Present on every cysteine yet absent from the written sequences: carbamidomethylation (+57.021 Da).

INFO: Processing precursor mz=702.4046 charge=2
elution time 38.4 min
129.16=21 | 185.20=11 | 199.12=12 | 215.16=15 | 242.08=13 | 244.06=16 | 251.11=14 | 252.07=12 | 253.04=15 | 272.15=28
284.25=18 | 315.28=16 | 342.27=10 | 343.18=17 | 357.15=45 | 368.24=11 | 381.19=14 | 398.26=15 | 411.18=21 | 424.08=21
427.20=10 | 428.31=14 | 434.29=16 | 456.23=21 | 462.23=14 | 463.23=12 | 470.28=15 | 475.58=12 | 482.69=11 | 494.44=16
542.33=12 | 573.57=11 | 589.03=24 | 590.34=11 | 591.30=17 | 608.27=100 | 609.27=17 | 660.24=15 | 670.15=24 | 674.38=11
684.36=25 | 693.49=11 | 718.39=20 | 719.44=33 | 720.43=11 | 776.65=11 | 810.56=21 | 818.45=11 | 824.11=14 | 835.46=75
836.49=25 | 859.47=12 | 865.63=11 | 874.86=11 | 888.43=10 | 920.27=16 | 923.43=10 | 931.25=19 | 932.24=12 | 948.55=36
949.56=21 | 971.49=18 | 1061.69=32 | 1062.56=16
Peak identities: 284.25 -> y2 +HK; 398.26 -> y3 +N; 608.27 -> y5 +PI; 835.46 -> y7 +VQ; 948.55 -> y8 +I; 1061.69 -> y9 +L; 215.16 -> b2 +VD; 272.15 -> b3 +G; 343.18 -> b4 +A; 456.23 -> b5 +L; 381.19 -> y3-NH3; 590.34 -> y5-H2O; 591.30 -> y5-NH3; 818.45 -> y7-NH3; 244.06 -> a3; 428.31 -> a5; 693.49 -> p-H2O++; 609.27 -> y5 isotope; 836.49 -> y7 isotope; 949.56 -> y8 isotope; 1062.56 -> y9 isotope
Best match: VDGALIVQPINHK
Conf.: near certain, 99%
Alternative assignments: none
Modified residues: none
Formula: C63H106N18O18
Intensity explained: 44%
Bond coverage: 8 of 12
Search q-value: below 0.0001
Order taken from the database: V1-D2, V7-Q8, P9-I10, H12-K13

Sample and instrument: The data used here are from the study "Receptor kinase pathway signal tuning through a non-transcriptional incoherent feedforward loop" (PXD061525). The biological material was derived from Arabidopsis thaliana. Sample details: treatment: CLE45 peptide; material: roots; dose: 20 nM; time: 3 h treatment; extract: anti-GFP immunoprecipitate, gel lane 15-250 kDa. Cleaved with trypsin. Data acquired on Orbitrap Fusion. Fragment masses are of low resolution, good to about 0.5 m/z.